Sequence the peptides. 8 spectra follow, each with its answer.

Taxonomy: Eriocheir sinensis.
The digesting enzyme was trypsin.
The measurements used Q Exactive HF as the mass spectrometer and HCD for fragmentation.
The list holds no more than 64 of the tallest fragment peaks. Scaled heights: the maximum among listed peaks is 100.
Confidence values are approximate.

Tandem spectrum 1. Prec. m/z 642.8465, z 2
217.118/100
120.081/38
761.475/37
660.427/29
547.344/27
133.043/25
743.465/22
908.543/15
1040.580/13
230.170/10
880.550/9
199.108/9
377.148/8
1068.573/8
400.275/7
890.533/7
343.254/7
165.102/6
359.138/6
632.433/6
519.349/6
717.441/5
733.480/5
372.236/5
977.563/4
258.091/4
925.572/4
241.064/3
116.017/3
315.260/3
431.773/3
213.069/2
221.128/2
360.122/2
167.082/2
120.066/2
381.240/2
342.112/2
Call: [TMT6plex]-LGFLTFC[Carbamidomethyl]PT
Estimated confidence: 99%
Not ruled out: none
Assignments: 120.066 y1, 120.081 Imm-F, 133.043 Imm-C(cam), 199.108 y2-H2O, 217.118 y2, 230.170 whole tag, 258.091 int(C[Carbamidomethyl]P), 315.260 a1, 343.254 b1, 359.138 y3-H2O, 377.148 y3, 400.275 b2, 519.349 a3, 547.344 b3, 632.433 a4, 660.427 b4, 733.480 a5, 743.465 b5-H2O, 761.475 b5, 880.550 a6, 890.533 b6-H2O, 908.543 b6, 1040.580 a7, 1068.573 b7

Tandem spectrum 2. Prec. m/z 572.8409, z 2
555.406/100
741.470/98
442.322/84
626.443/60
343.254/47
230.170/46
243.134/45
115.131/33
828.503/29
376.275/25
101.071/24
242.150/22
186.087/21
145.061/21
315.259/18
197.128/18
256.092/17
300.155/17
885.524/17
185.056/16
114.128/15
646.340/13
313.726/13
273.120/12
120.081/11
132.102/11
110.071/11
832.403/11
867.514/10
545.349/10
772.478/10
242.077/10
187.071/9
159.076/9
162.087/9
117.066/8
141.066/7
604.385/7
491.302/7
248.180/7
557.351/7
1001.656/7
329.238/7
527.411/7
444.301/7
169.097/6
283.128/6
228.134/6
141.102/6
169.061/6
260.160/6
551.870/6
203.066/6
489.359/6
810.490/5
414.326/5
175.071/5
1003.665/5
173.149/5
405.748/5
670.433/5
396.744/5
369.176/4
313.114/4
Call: [TMT6plex]-IVIAN[Deamidated]SGQL
Estimated confidence: 99%
Not ruled out: none
Assignments: 101.071 Imm-Q, 117.066 int(SG-CO), 132.102 y1, 145.061 int(SG), 159.076 int(AN[Deamidated]-CO), 175.071 int(N[Deamidated]S-CO), 185.056 int(N[Deamidated]S-H2O), 186.087 int(GQ), 187.071 int(AN[Deamidated]), 203.066 int(N[Deamidated]S), 230.170 whole tag, 242.150 y2-H2O, 243.134 y2-NH3, 260.160 y2, 273.120 int(SGQ), 300.155 y3-NH3, 315.259 a1, 343.254 b1, 414.326 a2, 442.322 b2, 527.411 a3, 555.406 b3, 626.443 b4, 741.470 b5, 810.490 b6-H2O, 828.503 b6, 867.514 b7-H2O, 885.524 b7

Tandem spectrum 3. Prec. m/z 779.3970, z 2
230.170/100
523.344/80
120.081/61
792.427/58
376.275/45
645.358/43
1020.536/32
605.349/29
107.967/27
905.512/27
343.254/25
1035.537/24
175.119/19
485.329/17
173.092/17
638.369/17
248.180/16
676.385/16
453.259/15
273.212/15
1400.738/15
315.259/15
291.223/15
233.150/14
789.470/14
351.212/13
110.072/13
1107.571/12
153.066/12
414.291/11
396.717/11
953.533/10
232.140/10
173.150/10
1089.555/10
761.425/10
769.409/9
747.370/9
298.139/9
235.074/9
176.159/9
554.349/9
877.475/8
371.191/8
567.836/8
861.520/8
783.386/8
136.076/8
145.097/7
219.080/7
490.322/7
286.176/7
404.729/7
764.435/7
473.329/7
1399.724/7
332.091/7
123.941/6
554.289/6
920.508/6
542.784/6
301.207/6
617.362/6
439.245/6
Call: [TMT6plex]-LAAC[Carbamidomethyl]FLDSM[Oxidation]ATL
Estimated confidence: 99%
Not ruled out: none
Assignments: 120.081 Imm-F, 230.170 whole tag, 233.150 y2, 286.176 y3-H2O, 315.259 a1, 343.254 b1, 414.291 b2, 485.329 b3, 617.362 a4, 645.358 b4, 764.435 a5, 792.427 b5, 905.512 b6, 1020.536 b7, 1089.555 b8-H2O, 1107.571 b8

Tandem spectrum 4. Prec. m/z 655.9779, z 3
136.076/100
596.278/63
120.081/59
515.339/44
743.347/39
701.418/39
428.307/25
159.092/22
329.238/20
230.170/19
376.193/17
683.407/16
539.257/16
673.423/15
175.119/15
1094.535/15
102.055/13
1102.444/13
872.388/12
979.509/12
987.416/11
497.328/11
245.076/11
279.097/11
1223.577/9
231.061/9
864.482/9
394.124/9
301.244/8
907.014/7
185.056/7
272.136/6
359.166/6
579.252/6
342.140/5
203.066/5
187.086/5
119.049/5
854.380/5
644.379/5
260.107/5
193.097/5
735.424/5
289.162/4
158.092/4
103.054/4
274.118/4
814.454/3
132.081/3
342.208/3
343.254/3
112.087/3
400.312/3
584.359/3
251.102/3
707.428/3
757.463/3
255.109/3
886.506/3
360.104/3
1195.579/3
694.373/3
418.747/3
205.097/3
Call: [TMT6plex]-VVSWYDN[Deamidated]EFGYSNR
Estimated confidence: 99%
Not ruled out: none
Assignments: 102.055 Imm-E, 112.087 Imm-R-NH3, 120.081 Imm-F, 136.076 Imm-Y, 158.092 y1-NH3, 159.092 Imm-W, 175.119 y1, 203.066 int(DN[Deamidated]-CO), 205.097 int(FG), 230.170 whole tag, 231.061 int(DN[Deamidated]), 245.076 int(N[Deamidated]E), 251.102 int(YS), 272.136 y2-NH3, 274.118 int(SW), 279.097 int(YD), 289.162 y2, 301.244 a1, 329.238 b1, 359.166 y3-NH3, 360.104 int(DN[Deamidated]E), 376.193 y3, 394.124 int(YDN[Deamidated]), 400.312 a2, 428.307 b2, 497.328 b3-H2O, 515.339 b3, 539.257 y4, 579.252 y5-NH3, 596.278 y5, 673.423 a4, 683.407 b4-H2O, 701.418 b4, 743.347 y6, 854.380 y7-H2O, 864.482 b5, 872.388 y7, 979.509 b6, 987.416 y8, 1094.535 b7, 1102.444 y9, 1195.579 a8, 1223.577 b8

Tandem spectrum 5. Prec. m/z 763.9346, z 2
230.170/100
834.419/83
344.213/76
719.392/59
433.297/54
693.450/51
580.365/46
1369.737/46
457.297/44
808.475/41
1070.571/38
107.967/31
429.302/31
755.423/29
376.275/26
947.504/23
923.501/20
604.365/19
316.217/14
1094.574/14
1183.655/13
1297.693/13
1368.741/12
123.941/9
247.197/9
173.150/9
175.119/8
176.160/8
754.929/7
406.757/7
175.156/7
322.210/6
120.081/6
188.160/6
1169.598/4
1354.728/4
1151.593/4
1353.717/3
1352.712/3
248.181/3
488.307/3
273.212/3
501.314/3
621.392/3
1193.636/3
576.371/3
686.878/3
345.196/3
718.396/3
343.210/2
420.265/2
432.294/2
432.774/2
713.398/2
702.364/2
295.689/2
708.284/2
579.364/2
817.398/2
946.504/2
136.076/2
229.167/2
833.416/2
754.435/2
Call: [TMT6plex]-NIFDDIFGK[TMT6plex]
Estimated confidence: 99%
Not ruled out: none
Assignments: 120.081 Imm-F, 230.170 whole tag, 316.217 a1, 344.213 b1, 376.275 y1, 429.302 a2, 433.297 y2, 457.297 b2, 576.371 a3, 580.365 y3, 604.365 b3, 693.450 y4, 702.364 b4-NH3, 719.392 b4, 754.929 precursor-H2O++, 755.423 precursor-NH3++, 808.475 y5, 817.398 b5-NH3, 834.419 b5, 923.501 y6, 947.504 b6, 1070.571 y7, 1094.574 b7, 1151.593 b8, 1183.655 y8

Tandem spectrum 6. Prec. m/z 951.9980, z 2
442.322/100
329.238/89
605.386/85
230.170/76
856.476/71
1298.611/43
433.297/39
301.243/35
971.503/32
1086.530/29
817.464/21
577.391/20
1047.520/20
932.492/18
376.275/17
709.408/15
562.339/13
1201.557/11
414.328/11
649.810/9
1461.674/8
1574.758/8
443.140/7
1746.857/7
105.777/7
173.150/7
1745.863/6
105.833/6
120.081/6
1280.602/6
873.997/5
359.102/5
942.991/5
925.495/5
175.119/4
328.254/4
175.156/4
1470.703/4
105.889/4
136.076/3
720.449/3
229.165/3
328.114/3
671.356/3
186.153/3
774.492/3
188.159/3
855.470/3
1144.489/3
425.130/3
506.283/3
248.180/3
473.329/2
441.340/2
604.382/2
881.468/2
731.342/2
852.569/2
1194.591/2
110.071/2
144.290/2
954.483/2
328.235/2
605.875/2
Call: [TMT6plex]-VLYPN[Deamidated]DN[Deamidated]FFEGK[TMT6plex]
Estimated confidence: 99%
Not ruled out: none
Assignments: 120.081 Imm-F, 136.076 Imm-Y, 230.170 whole tag, 301.243 a1, 328.114 int(PN[Deamidated]D), 329.238 b1, 376.275 y1, 414.328 a2, 433.297 y2, 442.322 b2, 443.140 int(PN[Deamidated]DN[Deamidated]), 562.339 y3, 577.391 a3, 605.386 b3, 649.810 y9++, 709.408 y4, 731.342 y10++, 817.464 b5, 856.476 y5, 932.492 b6, 942.991 precursor-H2O++, 954.483 y6-NH3, 971.503 y6, 1047.520 b7, 1086.530 y7, 1194.591 b8, 1201.557 y8, 1280.602 y9-H2O, 1298.611 y9, 1461.674 y10, 1470.703 b10, 1574.758 y11

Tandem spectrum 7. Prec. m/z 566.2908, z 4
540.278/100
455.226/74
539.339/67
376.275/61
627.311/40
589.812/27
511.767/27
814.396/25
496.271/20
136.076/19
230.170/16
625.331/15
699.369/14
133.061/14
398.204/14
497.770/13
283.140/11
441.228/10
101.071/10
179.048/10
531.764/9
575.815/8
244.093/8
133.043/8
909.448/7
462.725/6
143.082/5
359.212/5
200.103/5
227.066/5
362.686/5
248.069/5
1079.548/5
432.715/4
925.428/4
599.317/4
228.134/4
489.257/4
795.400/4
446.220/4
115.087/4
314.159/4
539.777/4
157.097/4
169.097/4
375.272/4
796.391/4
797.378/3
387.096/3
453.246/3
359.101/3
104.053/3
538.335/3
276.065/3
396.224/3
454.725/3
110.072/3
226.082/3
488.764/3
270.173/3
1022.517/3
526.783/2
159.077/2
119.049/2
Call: [TMT6plex]-EHMPANIGVAAQN[Deamidated]C[Carbamidomethyl]YK[TMT6plex]
Estimated confidence: 99%
Not ruled out: none
Assignments: 101.071 Imm-Q, 104.053 Imm-M, 110.072 Imm-H, 115.087 int(AA-CO), 133.043 Imm-C(cam), 136.076 Imm-Y, 143.082 int(AA), 157.097 int(GV), 169.097 int(PA), 200.103 int(AQ), 228.134 int(NI), 230.170 whole tag, 244.093 int(QN[Deamidated]), 248.069 int(N[Deamidated]C[Carbamidomethyl]-CO), 270.173 y2++, 276.065 int(N[Deamidated]C[Carbamidomethyl]), 283.140 int(PAN), 314.159 b3++, 359.212 b1, 362.686 b4++, 376.275 y1, 396.224 int(PANI), 398.204 b5++, 446.220 b6-H2O++, 453.246 int(PANIG), 455.226 b6++, 496.271 b2, 511.767 b7++, 531.764 b8-NH3++, 539.339 y2, 540.278 b8++, 589.812 b9++, 599.317 a3, 625.331 b10++, 627.311 b3, 699.369 y3, 795.400 b5, 796.391 y4-H2O, 814.396 y4, 909.448 b6, 925.428 y5-NH3, 1079.548 b8

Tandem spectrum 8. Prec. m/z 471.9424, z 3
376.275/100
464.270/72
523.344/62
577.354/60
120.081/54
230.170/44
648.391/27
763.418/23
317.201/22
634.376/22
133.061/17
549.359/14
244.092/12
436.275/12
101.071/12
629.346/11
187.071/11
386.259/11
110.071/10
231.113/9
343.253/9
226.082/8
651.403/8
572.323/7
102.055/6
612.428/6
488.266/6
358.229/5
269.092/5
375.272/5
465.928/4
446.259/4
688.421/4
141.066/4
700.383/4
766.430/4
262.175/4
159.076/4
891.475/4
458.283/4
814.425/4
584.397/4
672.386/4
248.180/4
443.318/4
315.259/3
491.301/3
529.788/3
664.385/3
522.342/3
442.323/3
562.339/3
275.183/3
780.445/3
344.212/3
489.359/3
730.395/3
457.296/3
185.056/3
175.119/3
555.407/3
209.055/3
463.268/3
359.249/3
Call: [TMT6plex]-SFIAN[Deamidated]QFK[TMT6plex]
Estimated confidence: 99%
Not ruled out: none
Assignments: 101.071 Imm-Q, 120.081 Imm-F, 159.076 int(AN[Deamidated]-CO), 187.071 int(AN[Deamidated]), 230.170 whole tag, 244.092 int(N[Deamidated]Q), 262.175 y2++, 317.201 b1, 359.249 y1-NH3, 376.275 y1, 436.275 a2, 446.259 b2-H2O, 464.270 b2, 523.344 y2, 549.359 a3, 577.354 b3, 634.376 y3-NH3, 648.391 b4, 651.403 y3, 763.418 b5, 766.430 y4, 891.475 b6